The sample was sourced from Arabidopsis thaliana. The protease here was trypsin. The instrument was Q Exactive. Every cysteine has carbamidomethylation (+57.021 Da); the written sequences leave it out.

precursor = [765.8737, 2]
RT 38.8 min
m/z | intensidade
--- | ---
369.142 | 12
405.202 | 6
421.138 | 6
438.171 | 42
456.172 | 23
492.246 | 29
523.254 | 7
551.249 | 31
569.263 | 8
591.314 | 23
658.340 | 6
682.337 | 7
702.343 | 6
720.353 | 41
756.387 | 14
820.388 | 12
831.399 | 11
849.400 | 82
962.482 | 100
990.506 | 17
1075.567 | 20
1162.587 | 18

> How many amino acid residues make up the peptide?
Residue count: 13.

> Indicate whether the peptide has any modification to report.
Yes. Modification list: cyclisation to pyroglutamate on the N-terminus.

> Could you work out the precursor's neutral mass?
1529.733 Da = 2 × (m/z − 1.00728).

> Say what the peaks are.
[(405.20, "y3 +ETR"), (492.25, "y4 +S"), (591.31, "y5 +V"), (720.35, "y6 +E"), (849.40, "y7 +E"), (962.48, "y8 +L"), (1075.57, "y9 +L"), (1162.59, "y10 +S"), (369.14, "b3 +(pyro)-QQE"), (456.17, "b4 +S"), (569.26, "b5 +L"), (682.34, "b6 +L"), (702.34, "y6-18"), (831.40, "y7-18"), (438.17, "b4-18"), (551.25, "b5-18")]

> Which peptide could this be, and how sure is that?
(pyro)-QQESLLEEVSETR
Confidence: 99%

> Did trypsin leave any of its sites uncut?
None were missed.

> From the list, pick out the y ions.
y3, y4, y5, y6, y7, y8, y9 and y10.

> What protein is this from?
UPF0496 protein At3g28270 (At3g28270, Q9LHD9), residues 183 to 195.

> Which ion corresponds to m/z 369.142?
The peak at m/z 369.142 is b3: the first 3 residues (QQE), charge 1+.